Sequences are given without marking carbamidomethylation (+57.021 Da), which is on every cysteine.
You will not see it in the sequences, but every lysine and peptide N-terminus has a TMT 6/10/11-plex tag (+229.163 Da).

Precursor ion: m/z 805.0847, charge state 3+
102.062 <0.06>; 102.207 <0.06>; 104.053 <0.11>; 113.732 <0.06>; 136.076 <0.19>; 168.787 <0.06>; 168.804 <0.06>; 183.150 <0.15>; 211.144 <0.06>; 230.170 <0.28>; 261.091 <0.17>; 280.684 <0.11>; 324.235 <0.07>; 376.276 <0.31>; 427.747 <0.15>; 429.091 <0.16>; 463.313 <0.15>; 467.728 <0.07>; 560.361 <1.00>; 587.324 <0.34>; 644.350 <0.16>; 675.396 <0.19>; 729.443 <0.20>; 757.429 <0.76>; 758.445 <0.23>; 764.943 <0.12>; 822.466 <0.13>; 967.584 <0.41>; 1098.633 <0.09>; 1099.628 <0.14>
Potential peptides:
1. ELN(deam)GLPIMESNYFDPSK (0.95)
Modified residues: deamidation on N3
Calculated monoisotopic mass: 2412.2289 Da
Error: +1.4 ppm
Intensity explained: 75%
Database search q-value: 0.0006
Residues the ladder does not order: E1-N3, P6-I7, M8-Y12
Matched peaks:
560.36: y3
757.43: b5
967.58: b7
587.32: b3
376.28: y1
230.17: whole tag
136.08: imm(Y)
675.40: y4
261.09: ME internal
644.35: b4
183.15: LP-CO internal
463.31: y2
822.47: y5
280.68: y3++
104.05: imm(M)
211.14: LP internal

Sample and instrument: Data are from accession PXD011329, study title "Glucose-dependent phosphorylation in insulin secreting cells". The sample under study is from Rattus norvegicus. Experimental condition: strain: INS-1E; material: cell lysate; medium: Krebs-Ringer bicarbonate HEPES buffer; multiplexed conditions: high glucose 16.7 mM and low glucose 2.5 mM at 5, 30 and 60 min. Proteins were subjected to digestion with trypsin. Instrument | LTQ Orbitrap Elite.